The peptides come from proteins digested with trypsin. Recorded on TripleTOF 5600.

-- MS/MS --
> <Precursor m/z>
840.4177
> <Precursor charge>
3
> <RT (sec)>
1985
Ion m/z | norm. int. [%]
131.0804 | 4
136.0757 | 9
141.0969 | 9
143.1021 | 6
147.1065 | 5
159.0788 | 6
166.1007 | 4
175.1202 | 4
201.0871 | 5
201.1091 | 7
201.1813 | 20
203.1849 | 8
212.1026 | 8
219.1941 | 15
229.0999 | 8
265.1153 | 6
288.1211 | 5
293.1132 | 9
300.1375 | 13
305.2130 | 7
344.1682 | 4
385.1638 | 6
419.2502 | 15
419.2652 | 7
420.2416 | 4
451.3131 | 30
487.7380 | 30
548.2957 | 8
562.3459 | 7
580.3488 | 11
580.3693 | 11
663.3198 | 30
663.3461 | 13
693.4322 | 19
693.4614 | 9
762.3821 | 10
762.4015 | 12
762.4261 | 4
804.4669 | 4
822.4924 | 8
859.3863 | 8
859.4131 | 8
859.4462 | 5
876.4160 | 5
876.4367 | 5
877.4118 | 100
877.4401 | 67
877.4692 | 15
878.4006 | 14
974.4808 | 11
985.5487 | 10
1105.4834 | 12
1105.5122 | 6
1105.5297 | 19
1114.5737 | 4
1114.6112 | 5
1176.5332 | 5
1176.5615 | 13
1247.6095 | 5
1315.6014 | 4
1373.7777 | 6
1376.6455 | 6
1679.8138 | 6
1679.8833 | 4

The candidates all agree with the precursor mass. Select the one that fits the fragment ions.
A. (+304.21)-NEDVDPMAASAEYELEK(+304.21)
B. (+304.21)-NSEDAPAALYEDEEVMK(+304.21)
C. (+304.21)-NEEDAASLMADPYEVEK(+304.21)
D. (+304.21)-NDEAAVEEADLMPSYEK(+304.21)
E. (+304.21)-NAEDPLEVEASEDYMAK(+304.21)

Pick A, (+304.21)-NEDVDPMAASAEYELEK(+304.21).

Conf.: 99%
Marked peaks:
m/z 136.08: imm. Y
m/z 201.09: AE internal
m/z 229.10: PM internal
m/z 288.12: SAE internal
m/z 293.11: EY internal
m/z 300.14: PMA internal
m/z 305.21: cleaved tag
m/z 419.25: b1
m/z 451.31: y1
m/z 548.30: b2
m/z 562.35: y2-18
m/z 580.37: y2
m/z 663.32: b3
m/z 663.35: y9-18^2
m/z 693.43: y3
m/z 762.40: b4
m/z 804.47: y4-18
m/z 822.49: y4
m/z 859.41: b5-18
m/z 877.41: b5
m/z 974.48: b6
m/z 985.55: y5
m/z 1105.51: b7
m/z 1114.61: y6
m/z 1176.56: b8
m/z 1247.61: b9